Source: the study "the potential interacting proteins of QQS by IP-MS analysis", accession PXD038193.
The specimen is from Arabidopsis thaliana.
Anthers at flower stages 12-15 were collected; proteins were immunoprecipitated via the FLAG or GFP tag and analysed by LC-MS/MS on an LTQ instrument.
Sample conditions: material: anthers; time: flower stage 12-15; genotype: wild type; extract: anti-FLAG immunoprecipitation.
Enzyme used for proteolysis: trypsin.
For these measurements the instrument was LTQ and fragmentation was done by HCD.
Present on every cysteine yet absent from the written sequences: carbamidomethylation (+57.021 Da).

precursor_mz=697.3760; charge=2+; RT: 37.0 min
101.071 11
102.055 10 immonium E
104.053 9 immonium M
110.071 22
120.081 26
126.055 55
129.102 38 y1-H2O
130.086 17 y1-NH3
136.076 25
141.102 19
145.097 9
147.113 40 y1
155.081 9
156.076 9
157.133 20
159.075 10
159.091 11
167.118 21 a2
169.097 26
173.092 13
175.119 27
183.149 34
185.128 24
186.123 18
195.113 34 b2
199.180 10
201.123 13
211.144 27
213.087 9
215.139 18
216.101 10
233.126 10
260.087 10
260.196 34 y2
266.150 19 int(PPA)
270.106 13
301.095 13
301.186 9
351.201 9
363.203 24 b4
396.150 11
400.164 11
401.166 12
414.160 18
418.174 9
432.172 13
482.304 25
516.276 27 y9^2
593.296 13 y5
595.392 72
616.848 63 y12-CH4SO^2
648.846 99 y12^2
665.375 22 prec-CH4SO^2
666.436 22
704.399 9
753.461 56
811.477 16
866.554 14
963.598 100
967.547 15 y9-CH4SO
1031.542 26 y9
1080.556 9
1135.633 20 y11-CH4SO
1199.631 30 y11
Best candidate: PPPAPLLDM[+15.9949]GELK
Certainty: 99%
Could also be: -
Chemical formula: C63H104N14O19S; Calculated mass: 1392.7323 Da; Backbone bonds with an ion: 6 of 12; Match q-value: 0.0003; Source protein: Aquaporin PIP2-7 (PIP2-7, P93004); Location: 20-32; Protein's organism: Arabidopsis thaliana; Measured neutral mass: 1392.737 Da; Termini: one end was not made by the enzyme; Order not fixed by the main ion series: P3-A4, P5-D8, M9-E11